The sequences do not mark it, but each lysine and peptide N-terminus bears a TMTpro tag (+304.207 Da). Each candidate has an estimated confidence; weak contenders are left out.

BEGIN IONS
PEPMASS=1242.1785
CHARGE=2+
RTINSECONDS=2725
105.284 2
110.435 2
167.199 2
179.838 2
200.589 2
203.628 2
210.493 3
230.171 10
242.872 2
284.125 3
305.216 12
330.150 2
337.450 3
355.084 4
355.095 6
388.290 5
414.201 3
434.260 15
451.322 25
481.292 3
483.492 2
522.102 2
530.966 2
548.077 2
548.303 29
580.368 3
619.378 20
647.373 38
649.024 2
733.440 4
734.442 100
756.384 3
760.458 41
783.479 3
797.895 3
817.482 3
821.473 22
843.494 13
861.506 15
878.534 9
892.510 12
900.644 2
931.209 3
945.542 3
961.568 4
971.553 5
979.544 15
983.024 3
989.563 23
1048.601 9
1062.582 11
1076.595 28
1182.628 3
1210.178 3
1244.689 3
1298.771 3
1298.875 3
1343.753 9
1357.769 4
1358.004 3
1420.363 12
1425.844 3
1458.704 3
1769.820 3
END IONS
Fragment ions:
* 451.322 = y1 +K
* 580.368 = y2 +E
* 734.442 = y4 +PG
* 821.473 = y5 +S
* 892.510 = y6 +A
* 979.544 = y7 +S
* 434.260 = b1 +E
* 548.303 = b2 +N
* 647.373 = b3 +V
* 760.458 = b4 +L
* 861.506 = b5 +T
* 989.563 = b6 +Q
* 1076.595 = b7 +S
* 1244.689 = b9 +PA
* 1357.769 = b10 +I
* 1062.582 = y8-CH4SO
* 1343.753 = y11-CH4SO
* 843.494 = b5-H2O
* 971.553 = b6-H2O
* 619.378 = a3
* 961.568 = a6
* 1048.601 = a7
* 1210.178 = prec-CH4SO++
* 284.125 = internal PGE
* 414.201 = internal TQSP
* 305.216 = intact tag
Proposed sequence: ENVLTQSPAIM(+15.99)SASPGEK
Estimated confidence: 0.99
Alternative assignments: -
PTMs: oxidation on M11 | Chemical formula: C94[13C]14H181N23[15N]4O36S | Calculated mass: 2482.3234 Da | Explained intensity: 78% | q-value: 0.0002

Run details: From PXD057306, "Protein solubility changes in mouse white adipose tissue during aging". In terms of species, the sample is from Mus musculus. The study examines how protein solubility (the insoluble proteome) changes in mouse white adipose tissue with aging. Soluble and insoluble tissue fractions were labeled with 18-plex TMT, pooled into one mix, and analyzed as a series of basic pH reverse phase fractions. Recorded for this sample: run type: fraction series; material: white adipose tissue; fraction: basic pH reverse phase fraction 34. Digestion protease: trypsin. Mass spectrometer Q Exactive HF, fragmentation HCD.